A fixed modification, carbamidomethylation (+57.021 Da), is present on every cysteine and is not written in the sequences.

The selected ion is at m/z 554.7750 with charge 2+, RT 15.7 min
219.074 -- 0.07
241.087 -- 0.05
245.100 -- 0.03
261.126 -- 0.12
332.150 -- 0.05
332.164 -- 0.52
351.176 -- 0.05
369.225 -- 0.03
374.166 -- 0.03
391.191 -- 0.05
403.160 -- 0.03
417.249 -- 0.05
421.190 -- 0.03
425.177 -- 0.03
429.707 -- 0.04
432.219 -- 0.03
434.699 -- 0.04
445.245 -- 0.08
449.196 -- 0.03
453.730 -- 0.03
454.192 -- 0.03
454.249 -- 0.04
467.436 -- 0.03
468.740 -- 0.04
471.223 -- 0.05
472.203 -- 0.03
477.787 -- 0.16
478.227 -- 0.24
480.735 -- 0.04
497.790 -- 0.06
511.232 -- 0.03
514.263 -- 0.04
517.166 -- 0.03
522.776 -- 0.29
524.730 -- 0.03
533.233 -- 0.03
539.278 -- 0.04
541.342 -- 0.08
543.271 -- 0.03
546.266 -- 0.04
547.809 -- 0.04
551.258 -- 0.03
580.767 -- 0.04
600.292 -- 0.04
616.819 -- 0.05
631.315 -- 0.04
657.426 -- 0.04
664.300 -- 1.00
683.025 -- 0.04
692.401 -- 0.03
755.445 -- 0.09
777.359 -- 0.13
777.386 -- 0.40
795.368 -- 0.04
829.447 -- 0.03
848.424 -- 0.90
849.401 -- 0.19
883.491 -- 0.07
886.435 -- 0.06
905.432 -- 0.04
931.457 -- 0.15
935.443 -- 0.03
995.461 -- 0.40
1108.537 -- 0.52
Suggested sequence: IM(ox)ALWSESR 0.99
Precursor error: -2.6 ppm; Matched intensity: 68%; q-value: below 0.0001; Measured neutral mass: 1107.535 Da; Order not fixed by the main ion series: E7-R9
Matched peaks:
| m/z | ion |
|---|---|
| 261.126 | b_2 |
| 332.164 | b_3 |
| 374.166 | y_3-NH3 |
| 391.191 | y_3 |
| 403.160 | int(WSE) |
| 417.249 | a_4 |
| 445.245 | b_4 |
| 478.227 | y_4 |
| 522.776 | parent-CH4SO 2+ |
| 546.266 | parent-NH3 2+ |
| 631.315 | b_5 |
| 664.300 | y_5 |
| 777.386 | y_6 |
| 848.424 | y_7 |
| 931.457 | y_8-CH4SO |
| 995.461 | y_8 |
| 1108.537 | parent |

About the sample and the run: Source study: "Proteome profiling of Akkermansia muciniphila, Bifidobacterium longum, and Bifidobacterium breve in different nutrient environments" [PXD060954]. Sample organism: Akkermansia muciniphila ATCC BAA-835. Experimental condition: strain: ATCC BAA-835; treatment: monoculture; medium: BHI base medium; material: cell pellet; time: 24 h. Protein cleavage by trypsin. Instrument for these spectra: timsTOF Pro.